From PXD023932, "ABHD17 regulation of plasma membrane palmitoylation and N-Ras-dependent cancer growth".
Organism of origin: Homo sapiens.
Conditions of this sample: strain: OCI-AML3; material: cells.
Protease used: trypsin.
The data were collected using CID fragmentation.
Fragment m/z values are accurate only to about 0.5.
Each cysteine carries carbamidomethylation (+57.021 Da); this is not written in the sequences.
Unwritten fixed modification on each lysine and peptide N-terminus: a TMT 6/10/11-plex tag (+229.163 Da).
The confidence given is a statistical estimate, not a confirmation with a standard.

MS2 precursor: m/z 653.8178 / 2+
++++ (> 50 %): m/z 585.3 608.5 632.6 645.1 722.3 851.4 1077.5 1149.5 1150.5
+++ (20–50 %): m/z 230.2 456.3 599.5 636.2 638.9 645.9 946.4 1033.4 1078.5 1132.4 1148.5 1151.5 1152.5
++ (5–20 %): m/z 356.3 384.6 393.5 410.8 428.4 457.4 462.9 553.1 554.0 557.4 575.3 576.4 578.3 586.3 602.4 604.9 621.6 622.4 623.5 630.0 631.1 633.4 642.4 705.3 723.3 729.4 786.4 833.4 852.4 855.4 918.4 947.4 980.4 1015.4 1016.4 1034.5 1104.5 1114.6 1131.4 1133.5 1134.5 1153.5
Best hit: PEEGSGCSVR [very strong, 99%]
PTMs: only the fixed ones
Chemical formula: C49[13C]4H88N15[15N]O20S
Monoisotopic mass: 1305.6186 Da
Error: +1.9 ppm
Matched intensity: 44%
Cleavages seen: 9 of 9
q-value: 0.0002
Source protein: CD70 antigen (CD70, P32970)
Location: 2-11
Fragment ions:
* 428.4 = a2
* 456.3 = b2
* 457.4 = b2 M+1
* 557.4 = a3
* 578.3 = y5
* 585.3 = b3
* 586.3 = b3 M+1
* 642.4 = b4
* 645.1 = precursor-H2O 2+
* 705.3 = y7-NH3
* 722.3 = y7
* 723.3 = y7 M+1
* 729.4 = b5
* 786.4 = b6
* 851.4 = y8
* 852.4 = y8 M+1
* 918.4 = a7
* 946.4 = b7
* 947.4 = b7 M+1
* 980.4 = y9
* 1015.4 = b8-H2O
* 1033.4 = b8
* 1034.5 = b8 M+1
* 1104.5 = a9
* 1114.6 = b9-H2O
* 1132.4 = b9
* 1133.5 = b9 M+1